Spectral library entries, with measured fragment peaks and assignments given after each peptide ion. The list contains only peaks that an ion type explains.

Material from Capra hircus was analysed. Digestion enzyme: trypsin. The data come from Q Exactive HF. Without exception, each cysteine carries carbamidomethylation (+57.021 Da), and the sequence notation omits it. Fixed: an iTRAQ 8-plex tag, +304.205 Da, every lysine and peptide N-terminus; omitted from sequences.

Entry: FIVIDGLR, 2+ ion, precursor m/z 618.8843
112.088 59 R-17 immonium
143.117 77 internal GL-28
158.093 181 y1-17
171.112 70 internal GL
175.119 468 y1
271.181 48 y2-17
305.209 87 cleaved tag
328.198 102 y3-17
345.224 999 y3
424.282 121 a1
443.226 107 y4-17
452.277 287 b1
565.361 160 b2
573.338 109 y5
664.428 122 b3
672.401 154 y6
785.487 200 y7
892.536 57 b5
Certainty: 95%

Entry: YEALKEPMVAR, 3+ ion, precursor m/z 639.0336
102.055 83 E immonium
112.087 49 R-17 immonium
136.076 216 Y immonium
158.092 87 y1-17
175.119 460 y1
201.106 56 internal PM-28
229.101 131 internal PM
229.129 61 y2-17
246.156 84 y2
345.225 65 y3
399.203 35 internal PMVA
440.277 99 a1
468.272 248 b1
476.265 55 y4
556.291 103 y5-17
562.346 34 internal KE
567.830 51 y7(2+)
569.318 58 a2
573.317 999 y5
597.314 255 b2
607.370 96 b5(2+)
624.372 45 y8(2+)
659.892 73 y9(2+)
668.352 288 b3
671.891 123 b6(2+)
684.349 102 y6-18
702.359 262 y6
720.418 30 b7(2+)
724.411 53 y10(2+)
746.469 32 internal EALK
753.442 33 a4
781.435 138 b4
785.937 31 b8(2+)
1134.656 67 y7
1318.770 44 y9
1447.803 42 y10
Certainty: 99%

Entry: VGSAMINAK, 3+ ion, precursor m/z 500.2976
104.053 660 M immonium
228.135 70 internal IN
305.211 202 cleaved tag
376.284 76 a1
404.277 419 b1
451.316 484 y1
461.299 241 b2
520.336 213 a3
522.353 223 y2
530.321 374 b3-18
548.330 584 b3
601.357 315 b4-18
619.368 999 b4
636.398 218 y3
722.410 130 a5
750.408 464 b5
Certainty: 99%

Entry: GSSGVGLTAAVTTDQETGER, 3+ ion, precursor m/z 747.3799
101.072 45 Q immonium
102.055 24 E immonium
112.087 39 R-17 immonium
143.118 182 internal GL-28
145.098 61 internal TA-28
157.097 27 internal GV
158.093 55 y1-17
159.077 24 internal TG
169.061 24 internal GE-18
171.113 68 internal GL
173.092 135 internal TA
175.120 226 y1
185.093 50 internal TT-18
187.072 26 internal GE
197.129 118 internal LT-18
201.124 37 internal VT
203.102 31 internal TT
215.141 29 internal LT
244.094 35 internal DQ
244.130 68 internal SGV
254.150 408 internal GLT-18
258.110 32 internal QE
272.160 100 internal GLT
304.161 28 y2
344.157 32 y3-17
361.178 78 y3
362.232 111 b1
431.252 43 b2-18
445.205 54 y4-17
449.263 66 b2
462.231 197 y4
518.286 55 b3-18
536.294 95 b3
565.322 24 a4
573.263 25 y5-18
574.249 26 y5-17
575.313 68 b4-18
591.272 82 y5
593.315 489 b4
664.391 157 a5
692.385 615 b5
701.323 58 y6-18
702.308 120 y6-17
719.333 408 y6
731.396 55 b6-18
749.406 999 b6
817.337 32 y7-17
862.490 253 b7
935.405 235 y8
945.531 177 b8-18
963.543 67 b8
1016.569 29 b9-18
1018.458 24 y9-18
1019.441 43 y9-17
1034.582 86 b9
1036.455 423 y9
1105.627 92 b10
1117.525 23 y10-18
1135.523 185 y10
1206.567 140 y11
1277.604 65 y12
1378.647 31 y13
Certainty: 99%

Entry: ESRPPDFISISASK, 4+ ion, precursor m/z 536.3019
131.081 164 internal SA-28
159.077 68 internal SA
173.128 124 internal IS-28
183.113 48 internal IS-18
201.124 54 internal IS
260.673 19 y2-18(2+)
269.677 55 y2(2+)
305.209 70 cleaved tag
339.197 28 b3(2+)
434.248 90 b1
451.314 307 y1
484.755 29 b6-18(2+)
493.762 999 b6(2+)
538.345 315 y2
567.296 531 b7(2+)
609.383 86 y3
623.836 241 b8(2+)
658.349 322 b9-18(2+)
667.355 298 b9(2+)
677.379 28 b3
678.397 32 y4-18
696.415 127 y4
714.901 25 b10-18(2+)
723.901 31 b10(2+)
758.405 82 b11-18(2+)
969.477 27 b6-17
986.506 72 b6
1133.594 74 b7
Certainty: 99%